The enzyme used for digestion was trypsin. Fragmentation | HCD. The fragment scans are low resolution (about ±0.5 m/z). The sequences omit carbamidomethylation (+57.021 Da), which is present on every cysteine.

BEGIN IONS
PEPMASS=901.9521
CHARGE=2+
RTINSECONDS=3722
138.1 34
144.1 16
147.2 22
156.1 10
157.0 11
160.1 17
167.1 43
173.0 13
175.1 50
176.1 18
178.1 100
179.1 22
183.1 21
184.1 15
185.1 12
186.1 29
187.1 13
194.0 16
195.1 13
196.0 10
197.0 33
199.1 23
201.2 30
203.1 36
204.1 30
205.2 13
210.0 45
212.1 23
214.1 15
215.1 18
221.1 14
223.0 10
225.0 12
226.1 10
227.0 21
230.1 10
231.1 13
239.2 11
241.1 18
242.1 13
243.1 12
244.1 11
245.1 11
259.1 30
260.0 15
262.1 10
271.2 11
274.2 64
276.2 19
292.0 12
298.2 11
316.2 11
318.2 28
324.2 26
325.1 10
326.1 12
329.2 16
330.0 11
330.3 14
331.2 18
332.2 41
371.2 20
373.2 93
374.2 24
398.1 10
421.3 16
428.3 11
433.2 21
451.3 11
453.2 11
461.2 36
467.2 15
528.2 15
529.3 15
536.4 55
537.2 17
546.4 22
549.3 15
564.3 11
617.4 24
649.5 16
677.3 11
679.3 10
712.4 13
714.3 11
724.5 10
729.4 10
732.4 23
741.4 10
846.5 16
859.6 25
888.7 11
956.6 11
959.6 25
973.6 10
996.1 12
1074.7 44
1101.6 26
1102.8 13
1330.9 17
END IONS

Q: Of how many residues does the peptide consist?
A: The peptide is 16 residues long.

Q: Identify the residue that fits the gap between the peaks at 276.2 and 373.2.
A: Observed 97.0, residue mass 97.1, matched to proline (P).

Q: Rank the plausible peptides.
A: MAEEIQGANPILYPEK
ID confidence: very high, 99%

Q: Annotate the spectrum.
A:
147.2: y1
276.2: y2
373.2: y3
536.4: y4
649.5: y5
859.6: y7
973.6: y8
1101.6: y10
203.1: b2
332.2: b3
461.2: b4
741.4: b7-H2O
175.1: a2
433.2: a4
546.4: a5
374.2: y3 iso1
1102.8: y10 iso1